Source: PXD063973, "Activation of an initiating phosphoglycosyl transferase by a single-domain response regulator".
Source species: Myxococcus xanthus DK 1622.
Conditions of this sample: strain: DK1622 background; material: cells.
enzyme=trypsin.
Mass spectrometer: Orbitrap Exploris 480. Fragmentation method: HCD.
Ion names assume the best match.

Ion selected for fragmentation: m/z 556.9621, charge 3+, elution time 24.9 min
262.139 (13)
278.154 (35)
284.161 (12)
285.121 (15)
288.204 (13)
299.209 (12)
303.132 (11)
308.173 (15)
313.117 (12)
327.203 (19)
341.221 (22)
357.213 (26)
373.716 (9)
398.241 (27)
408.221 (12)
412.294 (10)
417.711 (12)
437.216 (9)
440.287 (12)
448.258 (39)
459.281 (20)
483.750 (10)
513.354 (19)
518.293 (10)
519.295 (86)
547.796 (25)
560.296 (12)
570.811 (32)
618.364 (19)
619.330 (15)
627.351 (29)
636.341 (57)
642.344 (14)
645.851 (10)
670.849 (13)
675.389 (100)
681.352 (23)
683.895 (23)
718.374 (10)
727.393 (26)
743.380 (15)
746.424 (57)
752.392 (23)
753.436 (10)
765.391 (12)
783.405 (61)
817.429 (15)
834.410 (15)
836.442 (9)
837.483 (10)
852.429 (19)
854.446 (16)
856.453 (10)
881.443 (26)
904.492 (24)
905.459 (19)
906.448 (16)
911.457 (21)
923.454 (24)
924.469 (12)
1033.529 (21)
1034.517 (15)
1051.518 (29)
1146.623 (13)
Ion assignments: 278.154 -> y2 | 448.258 -> y4 | 519.295 -> y5 | 618.364 -> y6 | 675.389 -> y7 | 746.424 -> y8 | 373.716 -> y8²⁺ | 904.492 -> y10 | 1033.529 -> y11 | 1146.623 -> y12 | 642.344 -> y13²⁺ | 670.849 -> y14²⁺ | 727.393 -> y15²⁺ | 262.139 -> b5²⁺ | 636.341 -> b6 | 765.391 -> b7 | 852.429 -> b8 | 923.454 -> b9 | 1051.518 -> b11 | 619.330 -> b6-NH3 | 834.410 -> b8-H2O | 417.711 -> b8-H2O²⁺ | 905.459 -> b9-H2O | 906.448 -> b9-NH3 | 308.173 -> internal LGH | 341.221 -> internal VAGI | 437.216 -> internal GHLE
Best hit: TNLGHLESAAGVAGIMK [high, 99%]
PTMs: none
Chemical formula: C71H121N21O23S
Precursor mass error: -1.2 ppm
Intensity explained: 53%
Bonds covered: 13 of 16
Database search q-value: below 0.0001
Order not fixed by the main ion series: T1-N2, G14-I15, M16-K17